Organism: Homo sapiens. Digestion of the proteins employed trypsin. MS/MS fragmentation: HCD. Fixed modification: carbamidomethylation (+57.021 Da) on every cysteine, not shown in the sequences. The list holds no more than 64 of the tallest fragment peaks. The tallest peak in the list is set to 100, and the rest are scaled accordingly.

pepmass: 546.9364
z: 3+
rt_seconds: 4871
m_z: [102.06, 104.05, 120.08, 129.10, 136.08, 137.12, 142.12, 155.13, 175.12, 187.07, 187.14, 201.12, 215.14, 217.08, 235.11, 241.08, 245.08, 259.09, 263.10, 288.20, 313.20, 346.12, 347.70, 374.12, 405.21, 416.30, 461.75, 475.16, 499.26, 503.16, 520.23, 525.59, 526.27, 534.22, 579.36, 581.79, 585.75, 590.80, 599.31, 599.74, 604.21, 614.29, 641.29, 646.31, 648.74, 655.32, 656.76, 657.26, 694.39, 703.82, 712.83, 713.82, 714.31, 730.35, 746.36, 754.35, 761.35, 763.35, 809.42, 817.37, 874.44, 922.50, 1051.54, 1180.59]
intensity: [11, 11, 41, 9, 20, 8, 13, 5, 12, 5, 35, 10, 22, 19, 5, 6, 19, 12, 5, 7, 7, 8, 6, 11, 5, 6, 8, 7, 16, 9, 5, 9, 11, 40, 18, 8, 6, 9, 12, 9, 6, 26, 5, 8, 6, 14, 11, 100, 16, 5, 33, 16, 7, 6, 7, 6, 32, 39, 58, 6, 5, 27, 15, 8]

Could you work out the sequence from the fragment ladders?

Precursor at m/z 546.9364 and 3+, hence neutral mass 1637.787 Da.

The y series goes from the C-terminus, and its starting value is water plus a proton (19.018):
y1 175.12: +156.10 = R
y2 288.20: +113.08 = L/I
y3 416.30: +128.10 = K
y4 579.36: +163.06 = Y
y5 694.39: +115.03 = D
y6 809.42: +115.03 = possibly D
y7 922.50: +113.08 = L/I
y8 1051.54: +129.04 = E
y9 1180.59: +129.05 = E
MH+ minus the last y ion: 458.20 = a gap (residues unknown)

That gives {458.20}EEL{115.03}DYKLR; these steps do not settle the rest. L stands for leucine or isoleucine, which have the same mass.

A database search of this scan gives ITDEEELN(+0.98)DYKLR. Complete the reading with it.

Gap 458.20 -> ITDE (458.201)
Gap 115.03 -> N(+0.98) (115.027)
Its calculated mass is 1637.778 Da, and the precursor gives 1637.787.

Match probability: 99%
Peaks accounted for:
102.06: imm E
136.08: imm Y
175.12: y1
187.14: a2
215.14: b2
217.08: int. TD
241.08: int. EE-H2O
245.08: int. DE
259.09: int. EE
288.20: y2
346.12: int. TDE
347.70: y5(2+)
374.12: int. DEE
405.21: y6(2+)
416.30: y3
461.75: y7(2+)
475.16: int. TDEE
503.16: int. DEEE
579.36: y4
581.79: y9-H2O(2+)
590.80: y9(2+)
646.31: y10-H2O(2+)
655.32: y10(2+)
694.39: y5
703.82: y11-H2O(2+)
712.83: y11(2+)
754.35: y12-H2O(2+)
763.35: y12(2+)
809.42: y6
922.50: y7
1051.54: y8
1180.59: y9